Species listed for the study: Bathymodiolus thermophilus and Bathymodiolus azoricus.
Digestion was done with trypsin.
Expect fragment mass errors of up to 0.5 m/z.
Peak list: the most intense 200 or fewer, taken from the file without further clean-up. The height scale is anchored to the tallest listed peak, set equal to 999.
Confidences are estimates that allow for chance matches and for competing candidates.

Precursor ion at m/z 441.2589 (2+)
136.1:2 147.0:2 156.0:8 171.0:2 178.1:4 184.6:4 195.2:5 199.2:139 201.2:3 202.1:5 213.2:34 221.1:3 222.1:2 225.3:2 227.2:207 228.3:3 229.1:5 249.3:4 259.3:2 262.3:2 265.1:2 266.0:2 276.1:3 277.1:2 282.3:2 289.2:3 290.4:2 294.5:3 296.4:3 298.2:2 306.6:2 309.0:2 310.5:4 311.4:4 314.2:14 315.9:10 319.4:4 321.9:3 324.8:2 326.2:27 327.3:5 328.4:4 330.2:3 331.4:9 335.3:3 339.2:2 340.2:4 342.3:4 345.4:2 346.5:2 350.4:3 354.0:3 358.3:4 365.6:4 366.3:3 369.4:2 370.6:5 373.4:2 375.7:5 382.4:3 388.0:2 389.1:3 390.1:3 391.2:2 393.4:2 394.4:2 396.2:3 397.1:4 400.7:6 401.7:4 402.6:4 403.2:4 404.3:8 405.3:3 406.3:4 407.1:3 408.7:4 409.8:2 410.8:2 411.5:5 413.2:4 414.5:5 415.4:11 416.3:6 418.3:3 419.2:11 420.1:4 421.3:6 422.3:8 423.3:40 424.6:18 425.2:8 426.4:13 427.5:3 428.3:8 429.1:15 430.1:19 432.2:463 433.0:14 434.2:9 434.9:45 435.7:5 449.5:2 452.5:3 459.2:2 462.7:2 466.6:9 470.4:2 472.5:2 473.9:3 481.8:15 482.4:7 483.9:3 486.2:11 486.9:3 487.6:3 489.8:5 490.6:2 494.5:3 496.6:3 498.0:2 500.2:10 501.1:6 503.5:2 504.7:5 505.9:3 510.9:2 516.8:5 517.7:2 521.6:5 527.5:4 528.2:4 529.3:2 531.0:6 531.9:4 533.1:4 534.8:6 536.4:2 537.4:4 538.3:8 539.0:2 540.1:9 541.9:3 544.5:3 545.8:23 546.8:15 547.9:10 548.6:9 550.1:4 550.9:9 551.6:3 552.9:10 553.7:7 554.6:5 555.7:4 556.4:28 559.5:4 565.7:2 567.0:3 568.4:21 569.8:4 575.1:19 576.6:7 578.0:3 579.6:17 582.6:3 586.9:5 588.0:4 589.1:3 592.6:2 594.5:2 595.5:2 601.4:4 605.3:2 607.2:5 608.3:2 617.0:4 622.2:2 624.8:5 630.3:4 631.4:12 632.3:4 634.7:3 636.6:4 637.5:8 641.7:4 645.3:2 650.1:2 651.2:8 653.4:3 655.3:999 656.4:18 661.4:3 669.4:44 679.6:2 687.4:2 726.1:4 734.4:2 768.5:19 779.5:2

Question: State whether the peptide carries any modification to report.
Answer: Nope.

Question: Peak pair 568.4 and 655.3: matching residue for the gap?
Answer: The spacing of 86.9 matches serine (S), whose residue mass is 87.0.

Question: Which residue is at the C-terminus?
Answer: Histidine, written H.

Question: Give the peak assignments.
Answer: 213.2 -> y_2 +GH, 326.2 -> y_3 +L, 568.4 -> y_5 +EL, 655.3 -> y_6 +S, 227.2 -> b_2 +II, 556.4 -> b_5 +SEL, 669.4 -> b_6 +L, 199.2 -> a_2, 432.2 -> precursor-H2O++, 656.4 -> y_6 iso1

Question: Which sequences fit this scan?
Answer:
- IISELLGH, 99%

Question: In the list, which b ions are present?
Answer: b2, b5 and b6.

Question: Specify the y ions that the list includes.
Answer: y2, y3, y5 and y6.